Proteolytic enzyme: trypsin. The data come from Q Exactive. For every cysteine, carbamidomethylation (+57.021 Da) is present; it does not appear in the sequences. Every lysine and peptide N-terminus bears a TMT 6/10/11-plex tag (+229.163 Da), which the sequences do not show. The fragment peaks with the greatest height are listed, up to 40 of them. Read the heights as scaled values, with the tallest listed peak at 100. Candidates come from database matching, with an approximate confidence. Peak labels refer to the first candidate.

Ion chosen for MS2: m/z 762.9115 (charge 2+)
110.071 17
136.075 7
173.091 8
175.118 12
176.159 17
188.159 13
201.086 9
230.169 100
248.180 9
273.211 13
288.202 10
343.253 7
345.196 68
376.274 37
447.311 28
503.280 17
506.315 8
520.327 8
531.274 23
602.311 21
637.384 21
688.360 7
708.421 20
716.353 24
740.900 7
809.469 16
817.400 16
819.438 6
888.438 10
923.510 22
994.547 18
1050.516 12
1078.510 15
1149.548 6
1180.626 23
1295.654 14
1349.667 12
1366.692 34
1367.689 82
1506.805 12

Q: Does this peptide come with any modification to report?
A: Yes, the peptide is modified: oxidation to kynurenine on W7.

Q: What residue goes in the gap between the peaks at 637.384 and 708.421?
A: For a gap of 71.037, the match is alanine (A), with residue mass 71.037.

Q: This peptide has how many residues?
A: 9 residues in total.

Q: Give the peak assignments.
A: int(TA) = 173.091, whole tag = 230.169, b1 = 345.196, y1 = 376.274, y2 = 447.311, a2 = 503.280, b2 = 531.274, b3 = 602.311, y3 = 637.384, a4 = 688.360, y4 = 708.421, b4 = 716.353, y5 = 809.469, b5 = 817.400, b6 = 888.438, y6 = 923.510, y7 = 994.547, a7 = 1050.516, b7 = 1078.510, b8 = 1149.548, y8 = 1180.626

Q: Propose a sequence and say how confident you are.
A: DWANTAW[+3.9949]AK
Confidence: strong, 90%

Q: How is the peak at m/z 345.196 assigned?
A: m/z 345.196 represents b1, namely the first residue (D), charge 1+.

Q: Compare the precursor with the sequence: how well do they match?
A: The deviation from the calculated m/z of 762.9142 is -3.5 ppm.

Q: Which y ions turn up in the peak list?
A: y1, y2, y3, y4, y5, y6, y7 and y8.